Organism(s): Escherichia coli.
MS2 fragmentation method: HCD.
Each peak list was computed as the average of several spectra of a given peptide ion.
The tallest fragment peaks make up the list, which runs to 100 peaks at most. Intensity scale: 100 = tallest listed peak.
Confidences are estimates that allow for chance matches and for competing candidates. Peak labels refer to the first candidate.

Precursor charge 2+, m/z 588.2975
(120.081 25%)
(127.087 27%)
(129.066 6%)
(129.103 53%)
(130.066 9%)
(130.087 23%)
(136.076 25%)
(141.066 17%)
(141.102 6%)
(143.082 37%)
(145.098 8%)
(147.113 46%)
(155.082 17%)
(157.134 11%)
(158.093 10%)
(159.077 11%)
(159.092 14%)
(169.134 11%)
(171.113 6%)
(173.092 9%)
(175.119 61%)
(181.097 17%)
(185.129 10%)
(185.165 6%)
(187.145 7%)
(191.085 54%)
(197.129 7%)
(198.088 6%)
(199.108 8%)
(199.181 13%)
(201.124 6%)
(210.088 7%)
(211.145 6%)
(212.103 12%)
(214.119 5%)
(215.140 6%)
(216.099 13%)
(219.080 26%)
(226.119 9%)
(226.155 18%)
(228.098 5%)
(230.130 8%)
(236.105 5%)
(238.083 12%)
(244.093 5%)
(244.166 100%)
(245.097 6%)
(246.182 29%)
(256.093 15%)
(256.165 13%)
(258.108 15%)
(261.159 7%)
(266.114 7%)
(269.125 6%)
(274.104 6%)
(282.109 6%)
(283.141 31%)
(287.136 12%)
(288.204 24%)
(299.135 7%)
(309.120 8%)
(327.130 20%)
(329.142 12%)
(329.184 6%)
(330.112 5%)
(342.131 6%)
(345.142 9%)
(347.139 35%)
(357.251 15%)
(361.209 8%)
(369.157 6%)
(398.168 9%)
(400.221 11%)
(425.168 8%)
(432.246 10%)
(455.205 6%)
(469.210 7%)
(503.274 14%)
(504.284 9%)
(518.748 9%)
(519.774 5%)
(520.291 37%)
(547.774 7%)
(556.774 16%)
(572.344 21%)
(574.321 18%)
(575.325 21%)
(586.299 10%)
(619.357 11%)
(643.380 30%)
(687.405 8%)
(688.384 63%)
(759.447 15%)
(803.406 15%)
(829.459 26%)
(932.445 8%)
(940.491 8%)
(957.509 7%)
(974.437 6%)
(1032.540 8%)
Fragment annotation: y1-H2O = 129.103, y1-NH3 = 130.087, y1 = 147.113, b2-CH4SO = 155.082, immonium W = 159.092, a2 = 191.085, b2 = 219.080, y2-H2O = 226.155, y2 = 244.166, ASQ-H2O internal = 269.125, b3-CH4SO = 283.141, ASQ internal = 287.136, SQL internal = 329.184, b3-NH3 = 330.112, b3 = 347.139, y3 = 357.251, ASQL internal = 400.221, y5 = 572.344, y6 = 643.380, y7 = 829.459, y8-NH3 = 940.491, y8 = 957.509
Proposed peptides:
  M[+15.9949]AQWASQLPK [firm]
Theoretical neutral mass: 1174.5805 Da
Cleavages seen: 7 of 9
From protein: Fe(3+) dicitrate-binding periplasmic protein FecB (fecB, P15028)
Organism: Escherichia coli